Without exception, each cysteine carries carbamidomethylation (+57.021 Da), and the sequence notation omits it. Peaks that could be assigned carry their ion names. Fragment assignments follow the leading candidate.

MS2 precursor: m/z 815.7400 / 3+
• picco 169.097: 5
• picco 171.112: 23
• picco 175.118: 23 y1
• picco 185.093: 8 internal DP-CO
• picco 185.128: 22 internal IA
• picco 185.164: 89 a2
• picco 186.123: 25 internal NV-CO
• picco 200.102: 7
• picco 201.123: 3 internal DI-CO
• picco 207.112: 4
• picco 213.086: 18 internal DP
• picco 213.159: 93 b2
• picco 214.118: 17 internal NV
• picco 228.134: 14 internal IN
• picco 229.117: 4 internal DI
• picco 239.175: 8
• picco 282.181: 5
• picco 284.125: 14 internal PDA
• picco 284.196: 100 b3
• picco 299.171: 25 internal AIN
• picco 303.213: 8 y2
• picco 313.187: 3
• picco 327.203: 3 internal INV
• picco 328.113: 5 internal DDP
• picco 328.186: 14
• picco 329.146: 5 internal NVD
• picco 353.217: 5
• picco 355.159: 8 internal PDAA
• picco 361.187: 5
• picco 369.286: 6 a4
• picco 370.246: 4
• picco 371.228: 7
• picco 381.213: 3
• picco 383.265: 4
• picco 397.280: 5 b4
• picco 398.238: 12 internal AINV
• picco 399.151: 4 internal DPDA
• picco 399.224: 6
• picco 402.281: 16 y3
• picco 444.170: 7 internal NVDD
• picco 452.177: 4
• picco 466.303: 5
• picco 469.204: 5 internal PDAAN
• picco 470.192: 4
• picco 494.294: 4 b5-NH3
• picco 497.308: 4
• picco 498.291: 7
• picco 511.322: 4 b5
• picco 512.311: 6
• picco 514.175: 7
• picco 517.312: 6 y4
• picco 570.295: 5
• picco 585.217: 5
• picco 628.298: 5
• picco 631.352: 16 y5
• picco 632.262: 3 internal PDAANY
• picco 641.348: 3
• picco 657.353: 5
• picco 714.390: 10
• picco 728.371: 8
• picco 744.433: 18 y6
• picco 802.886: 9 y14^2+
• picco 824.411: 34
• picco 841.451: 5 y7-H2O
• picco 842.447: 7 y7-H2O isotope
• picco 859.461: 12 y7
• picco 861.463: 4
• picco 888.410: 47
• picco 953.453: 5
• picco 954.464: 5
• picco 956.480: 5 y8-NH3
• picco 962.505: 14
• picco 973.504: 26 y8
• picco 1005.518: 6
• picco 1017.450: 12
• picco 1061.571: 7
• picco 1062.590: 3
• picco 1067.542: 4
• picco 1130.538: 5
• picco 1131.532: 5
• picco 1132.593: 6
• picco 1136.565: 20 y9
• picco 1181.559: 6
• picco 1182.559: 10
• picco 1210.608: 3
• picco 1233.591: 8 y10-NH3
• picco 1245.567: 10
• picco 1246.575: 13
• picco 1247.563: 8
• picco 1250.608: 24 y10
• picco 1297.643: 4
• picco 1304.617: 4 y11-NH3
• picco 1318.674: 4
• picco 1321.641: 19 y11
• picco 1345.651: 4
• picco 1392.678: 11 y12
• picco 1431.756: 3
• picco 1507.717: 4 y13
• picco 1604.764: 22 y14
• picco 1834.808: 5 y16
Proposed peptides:
  VIAINVDDPDAANYNDINDVKR isolated at M+1 - very likely
Molecular formula: C104H166N30O38 | Calculated monoisotopic mass: 2443.1979 Da | Bonds covered: 19 of 21 | Source protein: Inorganic pyrophosphatase (PPA1, Q15181) | Residues: 156-177 | Order not fixed by the main ion series: V1-I2

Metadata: The biological source of the sample is Homo sapiens. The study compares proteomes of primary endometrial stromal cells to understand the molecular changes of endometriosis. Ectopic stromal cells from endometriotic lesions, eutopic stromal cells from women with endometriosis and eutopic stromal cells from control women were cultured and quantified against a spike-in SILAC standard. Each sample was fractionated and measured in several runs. Experimental condition: method: SILAC spike-in standard, Q Exactive LC-MS/MS. The proteins were cleaved with trypsin. Fragmentation type: HCD.